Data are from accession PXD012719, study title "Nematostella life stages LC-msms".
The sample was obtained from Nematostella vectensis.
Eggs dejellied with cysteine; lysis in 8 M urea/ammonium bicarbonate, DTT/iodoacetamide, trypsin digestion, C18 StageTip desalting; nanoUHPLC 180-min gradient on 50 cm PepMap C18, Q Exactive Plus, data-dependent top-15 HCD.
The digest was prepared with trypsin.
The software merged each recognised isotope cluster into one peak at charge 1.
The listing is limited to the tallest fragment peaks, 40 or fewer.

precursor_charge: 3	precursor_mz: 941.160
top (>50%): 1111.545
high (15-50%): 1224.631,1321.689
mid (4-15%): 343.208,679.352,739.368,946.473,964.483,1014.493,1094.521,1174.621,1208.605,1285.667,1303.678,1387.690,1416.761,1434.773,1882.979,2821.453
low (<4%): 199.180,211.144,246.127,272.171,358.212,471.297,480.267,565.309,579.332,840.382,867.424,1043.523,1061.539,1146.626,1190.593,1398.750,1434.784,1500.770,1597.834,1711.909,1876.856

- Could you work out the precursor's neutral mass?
  2820.458 Da, found by subtracting 1.00728 from the m/z and multiplying the difference by 3.

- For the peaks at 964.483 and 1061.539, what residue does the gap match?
  The gap comes to 97.056. The residue that fits is proline (P), residue mass 97.053.

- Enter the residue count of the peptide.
  Its length is 24 residues.

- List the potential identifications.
  1) IISNHNPSTPLFLYLPFQC[Carbamidomethyl]VHAPR - firm, 99%

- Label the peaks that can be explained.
  272.171: y2
343.208: y3
480.267: y4
579.332: y5
739.368: y6
867.424: y7
1014.493: y8
1111.545: y9
1224.631: y10
1387.690: y11
1500.770: y12
565.309: b5
679.352: b6
964.483: b9
1061.539: b10
1174.621: b11
1321.689: b12
1434.773: b13
1597.834: b14
1094.521: y9-NH3
946.473: b9-H2O
1043.523: b10-H2O
1303.678: b12-H2O
1416.761: b13-H2O
199.180: a2
1146.626: a11
2821.453: precursor
211.144: int(PL)
358.212: int(PLF)
471.297: int(PLFL)

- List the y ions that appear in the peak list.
  y2, y3, y4, y5, y6, y7, y8, y9, y10, y11 and y12.

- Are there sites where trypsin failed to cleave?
  No missed cleavages.

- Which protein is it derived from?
  Sulfatase N-terminal domain-containing protein (NEMVEDRAFT_v1g139297, A7SZM0), residues 9 to 32.